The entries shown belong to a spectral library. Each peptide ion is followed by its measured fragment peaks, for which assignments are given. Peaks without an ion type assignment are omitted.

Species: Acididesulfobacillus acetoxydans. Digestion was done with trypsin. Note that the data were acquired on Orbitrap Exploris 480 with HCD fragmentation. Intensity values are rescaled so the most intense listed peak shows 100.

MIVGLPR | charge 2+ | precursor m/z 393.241
104.053	14	immonium M
175.120	14	y1
217.138	66	a2
245.136	14	b2
255.147	12	y2-17
442.279	38	y4
541.347	100	y5
654.433	12	y6
Confidence: firm, 99%

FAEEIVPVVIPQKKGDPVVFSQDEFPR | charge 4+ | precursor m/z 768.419
120.081	100	immonium F
169.135	12	int VP-28
191.119	50	a2
197.129	25	int VP
201.089	10	int AE
219.114	53	b2
259.094	23	int EE
272.174	9	y2
296.198	37	int VPV
330.132	11	int AEE
348.156	12	b3
372.179	23	int EEI
409.281	13	int IVPV
477.202	17	b4
548.284	16	y4
590.287	11	b5
654.361	14	int PQKKGD
663.316	18	y5
689.353	16	b6
791.368	16	y6
794.770	26	y21^3
878.406	32	y7
885.476	10	b8
987.513	50	y17^2
1025.472	42	y8
1044.068	12	y18^2
1124.543	25	y9
1191.654	39	y21^2
1192.153	81	y21^2 iso1
1320.669	17	y11
Confidence: firm, 99%

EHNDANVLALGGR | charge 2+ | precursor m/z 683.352
110.072	17	immonium H
175.120	7	y1
239.116	7	a2
249.100	49	b2-18
267.110	73	b2
289.164	23	y3
363.142	13	b3-18
381.156	12	b3
402.248	20	y4
473.286	36	y5
478.170	29	b4-18
496.182	9	b4
549.204	10	b5-18
567.222	6	b5
586.371	46	y6
610.320	6	y12-17^2
618.830	27	y12^2
619.330	31	y12^2 iso1
663.250	17	b6-18
664.243	9	b6-17
674.346	28	p-18^2
674.845	40	p-18^2 iso1
685.440	19	y7
762.320	14	b7-18
780.336	8	b7
799.484	32	y8
870.521	36	y9
985.550	39	y10
1082.573	11	y11-17
1099.592	100	y11
Confidence: firm, 99%

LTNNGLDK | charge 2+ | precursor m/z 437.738
129.103	16	y1-18
130.087	4	y1-17
147.114	9	y1
187.145	40	a2
197.130	3	b2-18
215.140	17	b2
216.100	3	int TN
229.094	5	int NN
262.141	12	y2
286.115	6	int NNG
375.226	4	y3
381.194	3	y7^2
387.165	3	int TNNG
400.185	3	int NGLD
432.248	15	y4
529.265	4	y5-17
546.291	17	y5
643.307	16	y6-17
660.334	82	y6
743.372	8	y7-18
744.361	11	y7-17
761.383	100	y7
Confidence: firm, 99%

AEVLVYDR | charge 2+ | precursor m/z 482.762
136.077	32	immonium Y
173.093	46	a2
175.120	61	y1
201.088	79	b2
552.279	58	y4
665.365	100	y5
764.437	75	y6
Confidence: firm, 99%